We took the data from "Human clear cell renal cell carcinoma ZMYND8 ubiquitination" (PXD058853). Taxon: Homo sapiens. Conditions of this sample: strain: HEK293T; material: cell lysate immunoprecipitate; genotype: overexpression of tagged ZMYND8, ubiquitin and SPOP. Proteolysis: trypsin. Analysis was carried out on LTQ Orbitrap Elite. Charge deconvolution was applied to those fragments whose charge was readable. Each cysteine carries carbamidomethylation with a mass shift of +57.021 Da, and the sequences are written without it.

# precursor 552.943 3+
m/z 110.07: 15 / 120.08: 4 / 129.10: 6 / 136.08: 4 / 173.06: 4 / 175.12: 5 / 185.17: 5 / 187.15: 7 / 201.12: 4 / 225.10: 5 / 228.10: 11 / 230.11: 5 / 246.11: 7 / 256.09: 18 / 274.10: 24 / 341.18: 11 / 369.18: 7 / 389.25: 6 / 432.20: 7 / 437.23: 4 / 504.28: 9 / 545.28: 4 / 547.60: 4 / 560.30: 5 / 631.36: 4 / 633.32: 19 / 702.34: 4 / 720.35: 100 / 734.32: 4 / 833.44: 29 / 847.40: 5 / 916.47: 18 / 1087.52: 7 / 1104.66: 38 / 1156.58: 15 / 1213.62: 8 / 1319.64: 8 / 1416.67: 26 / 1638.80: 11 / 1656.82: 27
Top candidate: HSIYPGEEAIKPCR (0.90)
Backbone bonds with an ion: 7 of 13
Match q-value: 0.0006
Protein match: Ribonuclease 3 (DROSHA, Q9NRR4)
Residues: 549-562
Observed mass: 1655.807 Da
Peak identities: 175.12 = y1, 432.20 = y3, 560.30 = y4, 437.23 = y7^2+, 1156.58 = y10, 1319.64 = y11, 225.10 = b2, 1656.82 = precursor, 110.07 = immonium H, 136.08 = immonium Y